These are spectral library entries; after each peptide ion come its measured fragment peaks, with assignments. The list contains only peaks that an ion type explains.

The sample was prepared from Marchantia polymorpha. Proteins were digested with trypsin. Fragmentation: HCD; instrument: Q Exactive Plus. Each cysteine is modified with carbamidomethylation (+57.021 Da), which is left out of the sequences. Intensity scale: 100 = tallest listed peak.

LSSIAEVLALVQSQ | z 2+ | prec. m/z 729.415
101.071 [15](imm Q) 130.049 [22](y1-NH3) 147.076 [62](y1) 173.128 [10](a2) 185.127 [7](int. IA)
201.086 [6](int. AE) 201.123 [12](b2) 213.159 [7](int. VL) 216.097 [22](y2-H2O) 217.081 [22](y2-NH3)
228.133 [30](int. VQ) 234.107 [100](y2) 270.143 [20](b3-H2O) 272.158 [6](int. SIA) 284.196 [8](int. VLA)
288.154 [7](b3) 298.209 [7](int. LAL) 300.155 [9](int. AEV) 314.169 [6](int. IAE) 315.164 [9](int. VQS)
341.216 [12](int. LVQ) 344.154 [42](y3-H2O) 345.138 [21](y3-NH3) 359.191 [6](int. SSIA) 362.165 [34](y3)
397.278 [9](int. VLAL) 413.238 [8](int. IAEV) 443.221 [9](y4-H2O) 461.233 [16](y4) 574.315 [7](y5)
601.318 [7](b6) 645.348 [7](y6) 682.370 [11](b7-H2O) 700.385 [12](b7) 758.436 [6](y7)
795.455 [7](b8-H2O) 813.458 [7](b8) 866.495 [13](b9-H2O) 884.505 [17](b9) 997.582 [6](b10)
Reliability: very strong

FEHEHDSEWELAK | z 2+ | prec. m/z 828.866
110.071 [28](imm H) 129.102 [43](y1-H2O) 130.086 [13](y1-NH3) 147.112 [41](y1) 159.091 [13](imm W)
200.138 [11](y2-H2O) 218.149 [60](y2) 249.098 [11](int. EH-H2O) 267.109 [20](int. EH) 277.118 [11](b2)
331.233 [38](y3) 414.177 [32](b3) 543.218 [30](b4) 599.228 [26](b9²⁺) 646.360 [11](y5)
663.753 [76](b10²⁺) 690.809 [100](y11²⁺) 720.297 [28](b11²⁺) 755.322 [13](y12²⁺) 755.809 [11](b12²⁺)
795.305 [13](b6) 819.859 [17](precursor-H2O²⁺) 977.455 [18](y8) 1011.373 [18](b8) 1114.508 [59](y9)
1197.444 [23](b9) 1243.547 [19](y10) 1326.494 [43](b10) 1439.583 [18](b11) 1510.603 [14](b12)
Reliability: very strong

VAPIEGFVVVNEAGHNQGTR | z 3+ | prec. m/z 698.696
101.071 [19](imm Q) 102.055 [11](imm E) 110.071 [18](imm H) 120.081 [29](imm F) 143.118 [26](a2)
169.096 [7](int. AP) 171.112 [24](b2) 175.119 [25](y1) 183.149 [100](int. PI-CO) 211.143 [46](int. PI)
243.132 [8](int. IE) 268.164 [10](b3) 304.166 [11](int. GFV) 334.139 [10](int. EGF) 340.185 [23](int. PIE)
397.205 [8](int. PIEG) 403.232 [9](int. GFVV) 433.206 [7](int. EGFV) 542.249 [9](y10²⁺) 544.273 [11](int. PIEGF)
575.286 [11](y5) 591.782 [14](y11²⁺) 641.318 [37](y12²⁺) 641.992 [75](y18³⁺) 643.344 [8](int. PIEGFV)
690.849 [29](y13²⁺) 712.345 [8](y6) 764.382 [9](y14²⁺) 769.371 [26](y7) 784.381 [9](y15-NH3²⁺)
792.896 [37](y15²⁺) 840.408 [21](y8) 848.408 [12](y16-H2O²⁺) 848.906 [17](y16-NH3²⁺) 857.414 [94](y16²⁺)
913.951 [28](y17²⁺) 953.966 [7](y18-NH3²⁺) 962.482 [23](y18²⁺) 969.438 [18](y9) 1083.485 [31](y10)
1182.552 [31](y11) 1281.618 [16](y12)
Reliability: very strong

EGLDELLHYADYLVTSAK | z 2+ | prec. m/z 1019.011
110.071 [17](imm H) 129.102 [70](y1-H2O) 130.086 [14](y1-NH3) 136.075 [26](imm Y) 147.112 [18](y1)
187.071 [16](b2) 218.149 [13](y2) 282.143 [29](b3-H2O) 300.154 [100](b3) 305.179 [19](y3)
406.227 [36](y4) 657.303 [23](b6) 710.323 [14](b12²⁺) 907.444 [26](b8) 967.496 [29](y9)
1009.999 [86](precursor-H2O²⁺) 1130.559 [35](y10) 1256.596 [19](b11) 1267.632 [60](y11) 1532.701 [14](b13)
Reliability: very strong

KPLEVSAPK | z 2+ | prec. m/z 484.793
101.107 [14](a1) 102.055 [7](imm E) 129.102 [100](y1-H2O) 130.086 [8](y1-NH3) 147.112 [16](y1)
183.148 [11](int. PL-CO) 209.128 [5](b2-NH3) 211.143 [6](int. PL) 226.154 [24](b2) 240.134 [17](int. VSA-H2O)
244.165 [56](y2) 258.144 [5](int. VSA) 315.202 [6](y3) 321.228 [7](b3-H2O) 322.173 [3](int. PLE-H2O)
339.238 [4](b3) 340.186 [11](int. PLE) 402.233 [9](y4) 420.744 [45](y8²⁺) 439.251 [7](int. PLEV)
468.280 [2](b4) 475.787 [19](precursor-H2O²⁺) 476.279 [40](precursor-NH3²⁺) 501.303 [12](y5) 526.284 [3](int. PLEVS)
597.323 [9](int. PLEVSA) 630.344 [17](y6) 636.364 [3](b6-H2O) 637.360 [2](b6-NH3) 697.422 [3](a7)
707.402 [6](b7-H2O) 725.416 [28](b7) 743.428 [27](y7) 822.468 [3](b8) 840.479 [90](y8)
Reliability: very strong

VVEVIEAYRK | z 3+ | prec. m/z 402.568
102.055 [21](imm E) 129.102 [71](y1-H2O) 130.086 [23](y1-NH3) 147.112 [42](y1) 171.149 [100](a2)
199.144 [29](b2) 328.186 [26](b3) 439.756 [12](y7²⁺) 466.277 [14](y3) 495.273 [24](y8-H2O²⁺)
504.281 [14](y8²⁺) 537.314 [39](y4) 666.355 [80](y5) 779.438 [55](y6) 878.503 [17](y7)
Reliability: very strong